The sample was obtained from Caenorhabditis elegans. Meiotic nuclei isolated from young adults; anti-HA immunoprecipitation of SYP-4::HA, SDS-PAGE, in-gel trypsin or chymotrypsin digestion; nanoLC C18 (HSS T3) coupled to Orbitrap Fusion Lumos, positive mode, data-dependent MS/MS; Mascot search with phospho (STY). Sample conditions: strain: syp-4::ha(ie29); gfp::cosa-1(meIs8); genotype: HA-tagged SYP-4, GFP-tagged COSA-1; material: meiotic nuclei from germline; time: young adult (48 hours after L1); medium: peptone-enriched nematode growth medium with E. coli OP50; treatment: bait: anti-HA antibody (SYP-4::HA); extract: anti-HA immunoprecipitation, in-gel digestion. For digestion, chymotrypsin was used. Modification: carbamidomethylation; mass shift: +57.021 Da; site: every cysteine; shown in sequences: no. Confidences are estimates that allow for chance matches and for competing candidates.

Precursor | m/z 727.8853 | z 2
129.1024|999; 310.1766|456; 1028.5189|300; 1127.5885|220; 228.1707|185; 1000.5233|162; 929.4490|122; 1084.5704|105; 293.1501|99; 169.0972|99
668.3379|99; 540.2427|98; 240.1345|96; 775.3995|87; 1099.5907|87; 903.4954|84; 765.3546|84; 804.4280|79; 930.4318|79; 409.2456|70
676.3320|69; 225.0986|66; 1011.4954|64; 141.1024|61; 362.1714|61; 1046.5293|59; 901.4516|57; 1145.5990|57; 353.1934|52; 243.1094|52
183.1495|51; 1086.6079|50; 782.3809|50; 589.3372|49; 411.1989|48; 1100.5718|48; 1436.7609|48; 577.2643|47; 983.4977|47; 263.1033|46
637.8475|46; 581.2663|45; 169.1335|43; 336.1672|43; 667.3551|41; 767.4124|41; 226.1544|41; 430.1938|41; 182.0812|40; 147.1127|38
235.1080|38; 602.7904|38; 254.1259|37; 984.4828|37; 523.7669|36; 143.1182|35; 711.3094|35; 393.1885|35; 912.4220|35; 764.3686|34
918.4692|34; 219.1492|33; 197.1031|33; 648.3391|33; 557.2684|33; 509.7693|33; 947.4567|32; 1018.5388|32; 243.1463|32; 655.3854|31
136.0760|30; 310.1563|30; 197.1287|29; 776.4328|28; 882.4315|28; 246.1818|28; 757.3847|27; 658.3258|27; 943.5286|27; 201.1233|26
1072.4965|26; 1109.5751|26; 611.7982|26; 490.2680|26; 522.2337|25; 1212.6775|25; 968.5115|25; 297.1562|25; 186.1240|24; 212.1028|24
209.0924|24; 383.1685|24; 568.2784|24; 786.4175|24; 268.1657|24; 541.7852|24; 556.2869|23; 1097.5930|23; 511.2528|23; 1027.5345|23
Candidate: QNKGEKDFVVKY (near certain, 99%)
Mods: none | Formula: C66H103N17O20 | Monoisotopic mass: 1453.7565 Da | Precursor mass error: -0.3 ppm | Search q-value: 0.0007 | Source protein: Translocon-associated protein subunit alpha (trap-1, Q95XT5) | Protein's organism: Caenorhabditis elegans | Precursor neutral mass: 1453.756 Da
Peak labels: 182.0812 y1 | 310.1766 y2 | 409.2456 y3 | 655.3854 y5 | 1084.5704 y9 | 243.1094 b2 | 557.2684 b5 | 947.4567 b8 | 1046.5293 b9 | 523.7669 b9++ | 1145.5990 b10 | 293.1501 y2-NH3 | 225.0986 b2-H2O | 353.1934 b3-H2O | 411.1989 b4-NH3 | 540.2427 b5-NH3 | 667.3551 b6-H2O | 668.3379 b6-NH3 | 782.3809 b7-H2O | 929.4490 b8-H2O | 930.4318 b8-NH3 | 1028.5189 b9-H2O | 1127.5885 b10-H2O | 1018.5388 a9 | 362.1714 internal-DFV | 430.1938 internal-GEKD | 490.2680 internal-KDFV | 136.0760 Y immonium